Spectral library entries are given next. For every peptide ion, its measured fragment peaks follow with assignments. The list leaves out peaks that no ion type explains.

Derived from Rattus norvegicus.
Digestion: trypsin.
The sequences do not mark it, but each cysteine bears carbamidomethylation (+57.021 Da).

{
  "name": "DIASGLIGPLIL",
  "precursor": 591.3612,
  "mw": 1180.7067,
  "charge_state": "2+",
  "peaks": {"127.087": [704, "internal GP-CO"],"132.102": [1819, "y1"],"155.081": [1630, "internal GP"],"159.076": [310, "internal AS"],"183.149": [1129, "internal PL-CO"],"201.123": [10000, "a2"],"211.144": [1261, "internal PL"],"227.175": [179, "y2-H2O"],"229.118": [3022, "b2"],"245.186": [1096, "y2"],"258.145": [640, "internal SGL"],"268.165": [2275, "internal IGP"],"300.155": [775, "b3"],"324.227": [343, "internal PLI"],"329.182": [736, "internal IASG"],"381.249": [980, "internal LIGP"],"426.198": [1451, "b5-H2O"],"444.209": [922, "b5"],"529.297": [809, "a6"],"539.283": [474, "b6-H2O"],"557.293": [1439, "b6"],"727.396": [593, "b8"]}
}
Confidence: firm

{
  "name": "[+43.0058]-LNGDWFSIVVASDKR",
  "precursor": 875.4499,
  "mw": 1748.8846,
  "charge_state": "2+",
  "peaks": {"120.081": [1906, "Imm-F"],"129.103": [3689, "a1"],"157.097": [3091, "b1"],"159.092": [5488, "Imm-W"],"172.072": [3022, "internal NG"],"175.119": [4050, "y1"],"271.140": [1017, "b2"],"287.099": [3345, "internal NGD"],"303.214": [10000, "y2"],"443.190": [2544, "b4"],"473.178": [994, "internal NGDW"],"576.311": [2117, "y5"],"629.268": [1025, "b5"],"675.379": [2610, "y6"],"774.446": [3411, "y7"],"887.530": [1630, "y8"],"974.562": [4280, "y9"],"1121.629": [3171, "y10"],"1307.705": [956, "y11"]}
}
Confidence: good